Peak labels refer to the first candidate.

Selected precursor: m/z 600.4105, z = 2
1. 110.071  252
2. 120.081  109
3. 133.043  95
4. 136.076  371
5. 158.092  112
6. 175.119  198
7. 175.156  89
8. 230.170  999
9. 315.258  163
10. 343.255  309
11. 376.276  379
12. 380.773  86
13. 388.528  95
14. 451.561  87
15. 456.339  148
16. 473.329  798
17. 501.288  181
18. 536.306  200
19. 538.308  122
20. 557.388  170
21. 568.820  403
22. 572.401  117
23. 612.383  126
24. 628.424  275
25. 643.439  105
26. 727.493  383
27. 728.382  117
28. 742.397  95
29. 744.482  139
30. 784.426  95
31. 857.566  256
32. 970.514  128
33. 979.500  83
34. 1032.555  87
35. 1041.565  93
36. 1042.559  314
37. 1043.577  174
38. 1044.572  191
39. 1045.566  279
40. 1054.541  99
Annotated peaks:
ion	m/z
y1 +K[TMT6plex]	376.276
y2 +P	473.329
y3 +V	572.401
y4 +A	643.439
y5 +T	744.482
y6 +I	857.566
b1 +[TMT6plex]-I	343.255
b2 +I	456.339
b3 +T	557.388
b4 +A	628.424
b5 +V	727.493
a1	315.258
tag ion	230.170
Plausible peptides:
* [TMT6plex]-IITAVPK[TMT6plex], 99%
Monoisotopic mass: 1198.8055 Da
Protein match: Fibronectin type-III domain-containing protein (HCFC1, A0ABI7VWJ8)
Protein positions: 814-820
Protein's organism: Felis catus
Observed mass: 1198.806 Da
Residues the ladder does not order: none

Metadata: Organism(s): Felis catus. Experimental condition: material: kidney medulla. The protease used was trypsin. Instrument used: Orbitrap Fusion Lumos.